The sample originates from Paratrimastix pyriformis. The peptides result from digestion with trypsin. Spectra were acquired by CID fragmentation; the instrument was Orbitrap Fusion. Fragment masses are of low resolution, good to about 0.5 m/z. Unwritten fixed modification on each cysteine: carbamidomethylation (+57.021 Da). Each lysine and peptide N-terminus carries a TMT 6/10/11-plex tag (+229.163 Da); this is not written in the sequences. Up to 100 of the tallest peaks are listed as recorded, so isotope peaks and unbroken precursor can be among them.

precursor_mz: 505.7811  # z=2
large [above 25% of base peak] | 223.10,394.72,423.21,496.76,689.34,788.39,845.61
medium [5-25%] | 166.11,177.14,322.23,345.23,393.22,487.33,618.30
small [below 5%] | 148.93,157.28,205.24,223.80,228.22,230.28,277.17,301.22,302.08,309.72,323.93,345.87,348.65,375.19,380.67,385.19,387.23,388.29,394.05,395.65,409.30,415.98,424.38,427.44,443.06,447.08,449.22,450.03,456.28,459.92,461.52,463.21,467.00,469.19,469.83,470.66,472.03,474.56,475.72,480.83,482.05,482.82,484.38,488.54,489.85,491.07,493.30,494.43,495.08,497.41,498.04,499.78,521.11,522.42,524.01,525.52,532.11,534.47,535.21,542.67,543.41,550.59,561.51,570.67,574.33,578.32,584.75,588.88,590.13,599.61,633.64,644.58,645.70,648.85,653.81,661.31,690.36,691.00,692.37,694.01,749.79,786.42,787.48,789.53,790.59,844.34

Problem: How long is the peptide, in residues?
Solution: 8 residues.

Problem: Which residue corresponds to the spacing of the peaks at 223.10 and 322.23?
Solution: The interval measures 99.13 and matches valine (V), residue mass 99.07.

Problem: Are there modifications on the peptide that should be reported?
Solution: The answer is no.

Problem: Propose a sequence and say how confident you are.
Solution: ASVMAVGF
Confidence: 99%

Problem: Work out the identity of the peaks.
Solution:
mz,ion
166.11,y1
223.10,y2
322.23,y3
393.22,y4
394.05,y4 isotope
487.33,b3
496.76,prec-H2O^2+
618.30,b4
689.34,b5
690.36,b5 isotope
788.39,b6
789.53,b6 isotope
845.61,b7

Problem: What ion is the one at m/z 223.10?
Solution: mz=223.10; ion=y2; description=the last 2 residues (GF), charge 1+

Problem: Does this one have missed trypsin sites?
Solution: Zero.

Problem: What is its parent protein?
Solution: 26S proteasome non-ATPase regulatory subunit 1 B (PAPYR_5633, A0ABQ8UL47), residues 600 to 607.

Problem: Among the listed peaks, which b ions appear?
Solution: b3, b4, b5, b6 and b7.